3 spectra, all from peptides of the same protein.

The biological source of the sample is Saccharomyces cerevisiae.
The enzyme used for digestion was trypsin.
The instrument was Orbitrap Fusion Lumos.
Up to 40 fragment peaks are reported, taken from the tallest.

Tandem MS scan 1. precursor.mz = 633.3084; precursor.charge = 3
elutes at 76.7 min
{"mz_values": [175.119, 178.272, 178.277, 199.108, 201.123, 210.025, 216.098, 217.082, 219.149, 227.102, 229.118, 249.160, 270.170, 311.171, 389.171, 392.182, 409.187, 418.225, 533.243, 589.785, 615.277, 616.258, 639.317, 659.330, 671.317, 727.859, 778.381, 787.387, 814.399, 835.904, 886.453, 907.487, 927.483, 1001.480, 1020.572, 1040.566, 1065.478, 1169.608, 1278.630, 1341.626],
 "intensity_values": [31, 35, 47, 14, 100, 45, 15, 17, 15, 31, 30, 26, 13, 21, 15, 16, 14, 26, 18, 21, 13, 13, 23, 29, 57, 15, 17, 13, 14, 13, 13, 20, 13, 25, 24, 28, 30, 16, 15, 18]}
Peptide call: DLNTIYIDYQHLSM(ox)R
ID confidence: 98%
Annotation: 201.123 is a2, 671.317 is y10^2+, 175.119 is y1, 229.118 is b2, 1065.478 is y8, 659.330 is y5, 1001.480 is y8-CH4SO, 639.317 is y10-CH4SO^2+, 589.785 is y9^2+, 533.243 is y8^2+, 1341.626 is y10, 778.381 is y12^2+, 392.182 is int YID, 216.098 is int NT, 727.859 is y11^2+, 409.187 is y3, 886.453 is y7-CH4SO, 787.387 is y6

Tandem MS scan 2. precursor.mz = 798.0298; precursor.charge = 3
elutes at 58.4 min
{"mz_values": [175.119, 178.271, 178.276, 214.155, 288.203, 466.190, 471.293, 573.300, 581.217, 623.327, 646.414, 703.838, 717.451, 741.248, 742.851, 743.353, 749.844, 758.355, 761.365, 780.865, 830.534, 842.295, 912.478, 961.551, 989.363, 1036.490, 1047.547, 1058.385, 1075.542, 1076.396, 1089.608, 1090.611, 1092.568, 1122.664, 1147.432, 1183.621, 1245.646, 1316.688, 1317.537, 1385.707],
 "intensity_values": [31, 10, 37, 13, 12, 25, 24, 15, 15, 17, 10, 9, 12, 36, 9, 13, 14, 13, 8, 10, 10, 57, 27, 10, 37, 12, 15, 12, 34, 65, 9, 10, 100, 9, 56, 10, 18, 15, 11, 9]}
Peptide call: TSEVRPELYK(ac)ASFTC(cam)DMC(cam)R
ID confidence: 90%
Annotation: 1076.396 is y8, 842.295 is y6, 1147.432 is y9, 989.363 is y7, 741.248 is y5, 1075.542 is b9, 175.119 is y1, 912.478 is b8, 466.190 is y3, 1245.646 is b10, 623.327 is b10^2+, 573.300 is b5, 581.217 is y4, 1316.688 is b11, 1047.547 is a9, 1058.385 is y8-H2O, 1317.537 is y10, 1385.707 is b12-H2O

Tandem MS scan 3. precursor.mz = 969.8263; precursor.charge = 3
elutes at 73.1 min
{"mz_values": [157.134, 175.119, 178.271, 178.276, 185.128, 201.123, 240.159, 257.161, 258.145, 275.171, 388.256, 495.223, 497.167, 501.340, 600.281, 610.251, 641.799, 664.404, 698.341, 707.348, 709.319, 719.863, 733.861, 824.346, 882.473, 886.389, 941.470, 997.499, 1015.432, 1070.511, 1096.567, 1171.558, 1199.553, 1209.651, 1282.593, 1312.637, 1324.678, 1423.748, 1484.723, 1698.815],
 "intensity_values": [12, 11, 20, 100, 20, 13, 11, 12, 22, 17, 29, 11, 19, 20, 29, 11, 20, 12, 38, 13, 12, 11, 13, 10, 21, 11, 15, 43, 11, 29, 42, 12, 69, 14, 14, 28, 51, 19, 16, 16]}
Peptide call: IAEVDREGAEELTAVDIVDW(diox)YLLQK
ID confidence: 90%
Annotation: 1199.553 is b11, 1324.678 is y10, 997.499 is y7, 1096.567 is y8, 698.341 is b13-H2O^2+, 1070.511 is b10, 388.256 is y3, 600.281 is b11^2+, 1312.637 is b12, 258.145 is y2-NH3, 882.473 is y6, 501.340 is y4, 185.128 is b2, 497.167 is int DW(diox)Y, 1423.748 is y11, 275.171 is y2, 1698.815 is b16, 1484.723 is b14, 941.470 is b9, 1209.651 is y9, 707.348 is b13^2+, 733.861 is b14-H2O^2+, 257.161 is y2-H2O, 1171.558 is a11, 157.134 is a2, 664.404 is y5, 495.223 is int W(diox)YL, 610.251 is int DW(diox)YL

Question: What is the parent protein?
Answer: DNA replication licensing factor MCM6 (MCM6, P53091).

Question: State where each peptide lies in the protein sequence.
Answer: DLNTIYIDYQHLSMR (147-161), TSEVRPELYKASFTCDMCR (297-315), IAEVDREGAEELTAVDIVDWYLLQK (920-944).

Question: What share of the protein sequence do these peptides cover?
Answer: 59 of the 1017 residues, or 6%.